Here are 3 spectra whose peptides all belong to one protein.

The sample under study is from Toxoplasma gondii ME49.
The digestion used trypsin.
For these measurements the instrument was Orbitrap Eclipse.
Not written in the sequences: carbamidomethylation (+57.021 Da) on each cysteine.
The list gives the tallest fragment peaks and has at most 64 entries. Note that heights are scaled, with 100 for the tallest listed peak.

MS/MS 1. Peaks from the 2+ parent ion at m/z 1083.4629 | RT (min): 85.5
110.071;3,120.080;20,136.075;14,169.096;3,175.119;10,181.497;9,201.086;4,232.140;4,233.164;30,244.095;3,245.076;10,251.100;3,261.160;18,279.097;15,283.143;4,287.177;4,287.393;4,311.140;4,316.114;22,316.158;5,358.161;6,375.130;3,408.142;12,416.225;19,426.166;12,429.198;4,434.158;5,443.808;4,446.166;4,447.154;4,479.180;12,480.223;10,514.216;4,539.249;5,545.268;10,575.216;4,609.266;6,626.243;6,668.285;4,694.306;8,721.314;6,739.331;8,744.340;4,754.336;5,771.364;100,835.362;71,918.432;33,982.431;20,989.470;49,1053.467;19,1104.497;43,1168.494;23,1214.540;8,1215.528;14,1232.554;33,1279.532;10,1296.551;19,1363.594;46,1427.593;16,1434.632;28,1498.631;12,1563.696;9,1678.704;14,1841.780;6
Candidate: LFYDEAMQDAFPEEGTM[+15.9949]R (near certain)
What each peak is: 120.080 -> Imm-F; 136.075 -> Imm-Y; 175.119 -> y(1); 233.164 -> a(2); 261.160 -> b(2); 316.114 -> int. DEA; 408.142 -> int. YDE; 416.225 -> y(4)-CH4SO; 426.166 -> int. FYD; 447.154 -> int. DEAM; 479.180 -> int. YDEA; 480.223 -> y(4); 514.216 -> int. PEEGT; 539.249 -> b(4); 545.268 -> y(5)-CH4SO; 609.266 -> y(5); 721.314 -> b(6)-H2O; 739.331 -> b(6); 771.364 -> y(7)-CH4SO; 835.362 -> y(7); 918.432 -> y(8)-CH4SO; 982.431 -> y(8); 989.470 -> y(9)-CH4SO; 1053.467 -> y(9); 1104.497 -> y(10)-CH4SO; 1168.494 -> y(10); 1232.554 -> y(11)-CH4SO; 1279.532 -> y(11)-NH3; 1296.551 -> y(11); 1363.594 -> y(12)-CH4SO; 1427.593 -> y(12); 1434.632 -> y(13)-CH4SO; 1498.631 -> y(13); 1678.704 -> y(15)-CH4SO

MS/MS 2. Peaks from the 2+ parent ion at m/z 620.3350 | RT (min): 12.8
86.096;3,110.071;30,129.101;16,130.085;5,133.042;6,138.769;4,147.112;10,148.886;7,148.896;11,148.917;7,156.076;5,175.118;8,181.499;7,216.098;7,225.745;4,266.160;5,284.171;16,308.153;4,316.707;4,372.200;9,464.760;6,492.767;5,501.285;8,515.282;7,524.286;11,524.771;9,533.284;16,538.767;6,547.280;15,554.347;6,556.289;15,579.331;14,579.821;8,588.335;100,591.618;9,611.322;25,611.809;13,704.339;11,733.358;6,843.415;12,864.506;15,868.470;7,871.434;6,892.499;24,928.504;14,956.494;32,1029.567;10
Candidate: SQRPIM[+15.9949]NLHK (near certain)
What each peak is: 86.096 -> Imm-L/I; 110.071 -> Imm-H; 129.101 -> y(1)-H2O; 130.085 -> y(1)-NH3; 147.112 -> y(1); 216.098 -> b(2); 266.160 -> y(2)-H2O; 284.171 -> y(2); 372.200 -> b(3); 538.767 -> b(9)-NH3^2; 547.280 -> b(9)^2; 588.335 -> p-CH4SO^2; 611.322 -> p-H2O^2; 843.415 -> b(7); 868.470 -> y(7); 892.499 -> b(8)-CH4SO; 928.504 -> a(8); 956.494 -> b(8)

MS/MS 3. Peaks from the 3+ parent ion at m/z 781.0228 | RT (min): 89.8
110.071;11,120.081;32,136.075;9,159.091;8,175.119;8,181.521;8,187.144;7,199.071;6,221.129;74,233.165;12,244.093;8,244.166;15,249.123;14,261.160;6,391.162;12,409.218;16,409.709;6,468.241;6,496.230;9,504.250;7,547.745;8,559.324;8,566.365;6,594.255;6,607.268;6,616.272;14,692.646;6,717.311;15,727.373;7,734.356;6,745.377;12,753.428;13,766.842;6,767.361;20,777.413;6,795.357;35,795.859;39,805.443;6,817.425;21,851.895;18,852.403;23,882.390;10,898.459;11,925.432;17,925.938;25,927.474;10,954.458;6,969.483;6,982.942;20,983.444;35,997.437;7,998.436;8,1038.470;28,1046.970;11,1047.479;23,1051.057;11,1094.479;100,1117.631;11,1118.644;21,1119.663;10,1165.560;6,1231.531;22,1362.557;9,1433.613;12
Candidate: TFQDFLGVAMHPDDTQESFR (near certain)
What each peak is: 110.071 -> Imm-H; 120.081 -> Imm-F; 175.119 -> y(1); 221.129 -> a(2); 233.165 -> int. FL-CO; 244.093 -> int. QD; 249.123 -> b(2); 261.160 -> int. FL; 391.162 -> int. FQD; 409.218 -> y(3); 547.745 -> y(9)^2; 607.268 -> y(10)-H2O^2; 616.272 -> y(10)^2; 717.311 -> y(12)^2; 734.356 -> b(6)-H2O; 766.842 -> y(13)^2; 767.361 -> y(6); 795.357 -> y(14)^2; 795.859 -> y(14)^2 M+1; 851.895 -> y(15)^2; 852.403 -> y(15)^2 M+1; 882.390 -> y(7); 925.432 -> y(16)^2; 925.938 -> y(16)^2 M+1; 982.942 -> y(17)^2; 983.444 -> y(17)^2 M+1; 997.437 -> y(8); 998.436 -> y(8) M+1; 1038.470 -> y(18)-NH3^2; 1046.970 -> y(18)^2; 1047.479 -> y(18)^2 M+1; 1094.479 -> y(9); 1231.531 -> y(10); 1362.557 -> y(11); 1433.613 -> y(12)

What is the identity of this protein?
Myosin light chain 2, putative (TGME49_297470, S8FBF7).

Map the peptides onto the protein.
SQRPIMNLHK (25-34), LFYDEAMQDAFPEEGTMR (162-179), TFQDFLGVAMHPDDTQESFR (284-303).

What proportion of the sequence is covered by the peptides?
They cover 48 of 367 residues (13%).